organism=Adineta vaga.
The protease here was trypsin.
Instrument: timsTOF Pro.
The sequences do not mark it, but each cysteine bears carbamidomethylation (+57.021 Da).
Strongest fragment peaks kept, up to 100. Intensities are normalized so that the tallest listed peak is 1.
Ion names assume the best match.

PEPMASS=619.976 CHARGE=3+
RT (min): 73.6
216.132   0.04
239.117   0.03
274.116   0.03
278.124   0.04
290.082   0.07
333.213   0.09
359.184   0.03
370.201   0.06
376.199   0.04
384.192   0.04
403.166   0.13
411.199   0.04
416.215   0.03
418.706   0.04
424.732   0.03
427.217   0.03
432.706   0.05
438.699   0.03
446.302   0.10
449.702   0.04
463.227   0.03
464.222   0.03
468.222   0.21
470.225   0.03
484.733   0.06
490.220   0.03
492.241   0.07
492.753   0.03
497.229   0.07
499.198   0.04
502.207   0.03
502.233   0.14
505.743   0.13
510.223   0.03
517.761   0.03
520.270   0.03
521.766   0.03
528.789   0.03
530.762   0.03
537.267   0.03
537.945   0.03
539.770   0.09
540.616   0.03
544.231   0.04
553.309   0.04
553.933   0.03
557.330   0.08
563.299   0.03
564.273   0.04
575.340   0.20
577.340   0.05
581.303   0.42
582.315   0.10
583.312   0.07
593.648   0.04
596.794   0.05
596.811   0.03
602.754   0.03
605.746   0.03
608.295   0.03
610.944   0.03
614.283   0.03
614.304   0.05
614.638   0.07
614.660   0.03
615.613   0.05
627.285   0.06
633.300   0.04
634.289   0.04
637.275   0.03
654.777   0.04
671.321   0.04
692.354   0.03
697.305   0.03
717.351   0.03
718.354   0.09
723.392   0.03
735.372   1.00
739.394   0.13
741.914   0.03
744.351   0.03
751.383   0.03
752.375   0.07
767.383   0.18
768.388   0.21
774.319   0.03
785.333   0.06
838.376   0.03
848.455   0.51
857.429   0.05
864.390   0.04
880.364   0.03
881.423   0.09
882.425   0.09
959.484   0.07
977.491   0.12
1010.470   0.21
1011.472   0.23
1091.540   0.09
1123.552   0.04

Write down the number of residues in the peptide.
It has 15 residues.

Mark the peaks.
y2-H2O 216.132
internal CE 290.082
y3 333.213
y6-H2O++ 359.184
b6++ 384.192
internal ELC 403.166
y7-NH3++ 416.215
y7++ 424.732
b7-NH3++ 432.706
y4 446.302
b4 468.222
b8-NH3++ 497.229
internal CELV 502.233
b8++ 505.743
y9-H2O++ 537.267
a5 553.309
y5-H2O 557.330
b5-H2O 563.299
b5-NH3 564.273
y5 575.340
b5 581.303
precursor-NH3+++ 614.304
precursor-NH3+++ isotope 614.638
b10-H2O++ 633.300
y6-H2O 717.351
y6-NH3 718.354
y6 735.372
b6 767.383
y7 848.455
b7-NH3 864.390
b7 881.423
b7 isotope 882.425
y8-H2O 959.484
y8 977.491
b8 1010.470
b8 isotope 1011.472
y9 1091.540
b9 1123.552

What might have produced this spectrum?
TTHQLWNELCELVSK, probability 99%

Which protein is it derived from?
Pre-mRNA-splicing factor SYF1 (EDS130_LOCUS12931, A0A814DZQ2, Adineta ricciae), residues 224 to 238 (not unique: other genes encoding it, 3).

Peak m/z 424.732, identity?
m/z 424.732 = y7++; the last 7 residues (LCELVSK), charge 2+.

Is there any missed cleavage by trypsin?
There are none.

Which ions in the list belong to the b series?
b4, b5, b6, b7, b8 and b9.